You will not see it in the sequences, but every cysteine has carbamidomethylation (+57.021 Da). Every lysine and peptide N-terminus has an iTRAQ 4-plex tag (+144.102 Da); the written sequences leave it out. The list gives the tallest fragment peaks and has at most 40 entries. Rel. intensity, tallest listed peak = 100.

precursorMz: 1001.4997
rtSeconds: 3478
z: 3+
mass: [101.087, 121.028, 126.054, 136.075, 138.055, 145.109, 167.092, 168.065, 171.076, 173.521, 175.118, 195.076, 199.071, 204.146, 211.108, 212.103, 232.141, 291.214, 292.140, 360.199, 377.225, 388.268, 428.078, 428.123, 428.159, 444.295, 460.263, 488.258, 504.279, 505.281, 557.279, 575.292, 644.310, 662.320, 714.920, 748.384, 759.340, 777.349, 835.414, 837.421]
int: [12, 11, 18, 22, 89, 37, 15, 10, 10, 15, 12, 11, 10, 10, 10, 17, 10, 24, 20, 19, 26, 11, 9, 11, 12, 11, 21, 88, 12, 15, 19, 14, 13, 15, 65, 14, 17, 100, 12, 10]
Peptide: SQQSSDPDPNCVDRPVEGYLAVAVVR - highly likely
Modified residues: only the fixed ones | Theoretical neutral mass: 3001.4685 Da | Intensity explained: 56% | Bond coverage: 9 of 25 | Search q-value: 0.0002 | Protein: Lactotransferrin (LTF, P02788) | Location: 436-461
Marked peaks:
136.075  immonium Y
145.109  intact tag
175.118  y1
204.146  a1
212.103  internal PN
232.141  b1
360.199  b2
444.295  y4
460.263  a3
488.258  b3
557.279  b4-H2O
575.292  b4
644.310  b5-H2O
662.320  b5
714.920  y13++
759.340  b6-H2O
777.349  b6

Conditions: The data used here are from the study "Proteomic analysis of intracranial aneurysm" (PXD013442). The sample is from Homo sapiens. Experimental condition: material: brain vessel tissue; groups in itraq mix: control and three intracranial aneurysm subgroups (pooled). The protease used was trypsin. The fragmentation method was HCD, and the measurements were made on LTQ Orbitrap.